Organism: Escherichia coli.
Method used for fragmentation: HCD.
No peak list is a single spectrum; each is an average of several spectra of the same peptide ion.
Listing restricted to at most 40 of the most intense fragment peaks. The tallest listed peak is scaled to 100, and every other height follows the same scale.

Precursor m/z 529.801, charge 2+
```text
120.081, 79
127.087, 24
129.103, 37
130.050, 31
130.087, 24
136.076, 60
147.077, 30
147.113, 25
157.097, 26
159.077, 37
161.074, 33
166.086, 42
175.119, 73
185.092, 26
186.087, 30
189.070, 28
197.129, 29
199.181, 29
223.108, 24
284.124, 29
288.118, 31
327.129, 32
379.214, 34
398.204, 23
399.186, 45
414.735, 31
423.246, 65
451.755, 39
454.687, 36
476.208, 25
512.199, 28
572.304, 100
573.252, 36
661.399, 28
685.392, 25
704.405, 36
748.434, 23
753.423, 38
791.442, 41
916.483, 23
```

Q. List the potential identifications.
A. (carb)-LGPSSLKTGR (very strong, 98%)

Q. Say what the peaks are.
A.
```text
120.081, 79 ?
127.087, 24 ?
129.103, 37 a1
130.050, 31 ?
130.087, 24 ?
136.076, 60 ?
147.077, 30 ?
147.113, 25 ?
157.097, 26 b1
159.077, 37 ?
161.074, 33 ?
166.086, 42 ?
175.119, 73 y1
185.092, 26 ?
186.087, 30 ?
189.070, 28 ?
197.129, 29 ?
199.181, 29 ?
223.108, 24 ?
284.124, 29 ?
288.118, 31 ?
327.129, 32 ?
379.214, 34 ?
398.204, 23 b4
399.186, 45 ?
414.735, 31 y8-NH3++
423.246, 65 y8++
451.755, 39 y9++
454.687, 36 ?
476.208, 25 ?
512.199, 28 ?
572.304, 100 ?
573.252, 36 ?
661.399, 28 y6
685.392, 25 ?
704.405, 36 ?
748.434, 23 y7
753.423, 38 ?
791.442, 41 ?
916.483, 23 ?
```

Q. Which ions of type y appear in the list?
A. y1, y6, y7, y8 and y9.

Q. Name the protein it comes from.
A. Cytochrome bd-I ubiquinol oxidase subunit 1 (cydA, P0ABJ9), residues 499 to 508.